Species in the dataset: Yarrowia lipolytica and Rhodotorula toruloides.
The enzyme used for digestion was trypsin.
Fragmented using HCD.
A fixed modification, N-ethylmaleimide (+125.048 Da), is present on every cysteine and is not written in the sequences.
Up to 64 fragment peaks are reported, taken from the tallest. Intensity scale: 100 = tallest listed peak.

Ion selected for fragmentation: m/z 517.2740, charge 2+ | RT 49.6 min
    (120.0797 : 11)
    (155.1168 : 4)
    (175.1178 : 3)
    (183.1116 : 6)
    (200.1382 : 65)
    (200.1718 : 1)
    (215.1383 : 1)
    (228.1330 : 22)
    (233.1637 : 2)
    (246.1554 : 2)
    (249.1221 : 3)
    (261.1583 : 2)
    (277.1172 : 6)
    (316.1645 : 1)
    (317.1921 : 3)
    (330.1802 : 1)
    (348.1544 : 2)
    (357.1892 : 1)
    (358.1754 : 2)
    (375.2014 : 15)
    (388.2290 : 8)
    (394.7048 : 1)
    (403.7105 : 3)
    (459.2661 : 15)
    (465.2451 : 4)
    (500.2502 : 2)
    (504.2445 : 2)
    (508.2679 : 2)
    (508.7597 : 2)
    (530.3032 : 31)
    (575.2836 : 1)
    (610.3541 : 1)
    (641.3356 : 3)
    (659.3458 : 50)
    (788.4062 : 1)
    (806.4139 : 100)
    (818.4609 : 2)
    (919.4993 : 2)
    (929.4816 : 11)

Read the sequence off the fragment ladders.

From precursor m/z 517.2740 and charge 2+, the neutral mass comes to 1032.533 Da.

The y ladder begins at 19.018 (water plus a proton) and is read from the C-terminus:
y1 175.1178: +156.1000 = R
y2 246.1554: +71.0376 = A
y3 317.1921: +71.0367 = A
y4 388.2290: +71.0369 = A
y5 459.2661: +71.0371 = A
y6 530.3032: +71.0371 = A
y7 659.3458: +129.0426 = E
y8 806.4139: +147.0681 = F
y9 919.4993: +113.0854 = L/I
Last y ion to MH+: 114.04 = N

From the N-terminus, the b series, with one proton (1.007) as its origin:
b2 228.1330: +227.1257 = a mass that would fit A + R, or L/I + N, or Q + V
b3 375.2014: +147.0684 = F
b4 504.2445: +129.0431 = E
b5 575.2836: +71.0391 = A

Matched to NLFEAAAAAR, 1032.535 Da calc. The steps do not tell L from I, so the letters chosen there are not shown by the ladders.

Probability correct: 99%
Peaks accounted for:
| m/z | ion |
|---|---|
| 120.0797 | immonium F |
| 175.1178 | y1+ |
| 200.1382 | a2+ |
| 228.1330 | b2+ |
| 233.1637 | LF-CO internal |
| 246.1554 | y2+ |
| 249.1221 | FE-CO internal |
| 261.1583 | LF internal |
| 277.1172 | FE internal |
| 317.1921 | y3+ |
| 330.1802 | y7++ |
| 348.1544 | FEA internal |
| 357.1892 | b3-H2O+ |
| 358.1754 | b3-NH3+ |
| 375.2014 | b3+ |
| 388.2290 | y4+ |
| 394.7048 | y8-H2O++ |
| 403.7105 | y8++ |
| 459.2661 | y5+ |
| 504.2445 | b4+ |
| 508.2679 | prec-H2O++ |
| 508.7597 | prec-NH3++ |
| 530.3032 | y6+ |
| 575.2836 | b5+ |
| 641.3356 | y7-H2O+ |
| 659.3458 | y7+ |
| 806.4139 | y8+ |
| 919.4993 | y9+ |